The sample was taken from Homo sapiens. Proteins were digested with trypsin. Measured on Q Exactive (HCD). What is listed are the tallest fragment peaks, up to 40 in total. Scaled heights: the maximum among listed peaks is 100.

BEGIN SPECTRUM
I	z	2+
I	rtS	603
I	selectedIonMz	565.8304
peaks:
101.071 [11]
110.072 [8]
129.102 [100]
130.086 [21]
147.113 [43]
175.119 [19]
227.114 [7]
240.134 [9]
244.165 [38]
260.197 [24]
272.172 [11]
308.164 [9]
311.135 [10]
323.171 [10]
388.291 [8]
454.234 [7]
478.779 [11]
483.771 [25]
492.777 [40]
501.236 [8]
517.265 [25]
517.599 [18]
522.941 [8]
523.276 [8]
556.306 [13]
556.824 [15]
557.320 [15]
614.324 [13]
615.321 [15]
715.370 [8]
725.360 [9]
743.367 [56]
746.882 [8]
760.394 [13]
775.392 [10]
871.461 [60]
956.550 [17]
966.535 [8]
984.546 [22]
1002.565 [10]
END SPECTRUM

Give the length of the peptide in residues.
Residues: 9.

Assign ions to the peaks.
Imm-Q at 101.071, y1-H2O at 129.102, y1-NH3 at 130.086, y1 at 147.113, b2-NH3 at 227.114, y2 at 260.197, y3 at 388.291, b8-H2O++ at 483.771, b8++ at 492.777, b4 at 501.236, precursor-H2O++ at 556.824, precursor-NH3++ at 557.320, b5 at 614.324, a6 at 715.370, b6-H2O at 725.360, b6 at 743.367, b7 at 871.461, a8 at 956.550, b8-H2O at 966.535, b8 at 984.546

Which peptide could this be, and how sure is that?
SRQELEKLK
Est. probability: 99%